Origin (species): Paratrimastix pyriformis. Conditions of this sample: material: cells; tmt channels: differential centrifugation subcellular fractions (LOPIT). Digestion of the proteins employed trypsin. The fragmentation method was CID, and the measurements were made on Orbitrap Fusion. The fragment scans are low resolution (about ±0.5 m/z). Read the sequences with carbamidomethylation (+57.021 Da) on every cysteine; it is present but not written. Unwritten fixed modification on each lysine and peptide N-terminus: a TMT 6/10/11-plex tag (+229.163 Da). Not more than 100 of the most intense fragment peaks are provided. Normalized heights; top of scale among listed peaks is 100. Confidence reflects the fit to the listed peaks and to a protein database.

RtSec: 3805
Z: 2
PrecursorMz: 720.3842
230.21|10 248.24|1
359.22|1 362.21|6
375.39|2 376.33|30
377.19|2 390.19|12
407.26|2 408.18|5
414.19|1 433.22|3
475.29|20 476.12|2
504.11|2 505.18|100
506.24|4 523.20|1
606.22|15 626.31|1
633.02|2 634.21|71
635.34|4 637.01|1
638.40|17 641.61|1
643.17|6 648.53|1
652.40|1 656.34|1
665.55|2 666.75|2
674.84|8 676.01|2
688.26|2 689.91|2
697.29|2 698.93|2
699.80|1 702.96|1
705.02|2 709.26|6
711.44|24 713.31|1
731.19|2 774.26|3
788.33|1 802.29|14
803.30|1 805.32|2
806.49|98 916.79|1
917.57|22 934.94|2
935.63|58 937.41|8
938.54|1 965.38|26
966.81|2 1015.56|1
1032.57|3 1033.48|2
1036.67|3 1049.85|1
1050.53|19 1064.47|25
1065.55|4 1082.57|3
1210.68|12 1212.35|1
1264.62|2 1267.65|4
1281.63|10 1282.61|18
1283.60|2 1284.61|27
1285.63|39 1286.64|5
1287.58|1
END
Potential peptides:
1. CDEPAYVK [0.99]
PTMs: only the fixed ones
Calculated mass: 1438.7532 Da
Error: +0.5 ppm
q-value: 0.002
Protein: 40S ribosomal protein S12 (PAPYR_5805, A0ABQ8UL29)
Location: 313-320
Termini: one end was not made by the enzyme
Residues the ladder does not order: none
Annotated peaks: y1 (376.33), y2 (475.29), y3 (638.40), y4 (709.26), y5 (806.49), y6 (935.63), y7 (1050.53), b1 (390.19), b2 (505.18), b3 (634.21), b4 (731.19), b5 (802.29), b6 (965.38), b7 (1064.47), y6-H2O (917.57), y7-H2O (1032.57), a1 (362.21), a3 (606.22), a5 (774.26), a6 (937.41), precursor-H2O²⁺ (711.44), y1 isotope (377.19), y2 isotope (476.12), b2 isotope (506.24), b3 isotope (635.34), b5 isotope (803.30), b7 isotope (1065.55)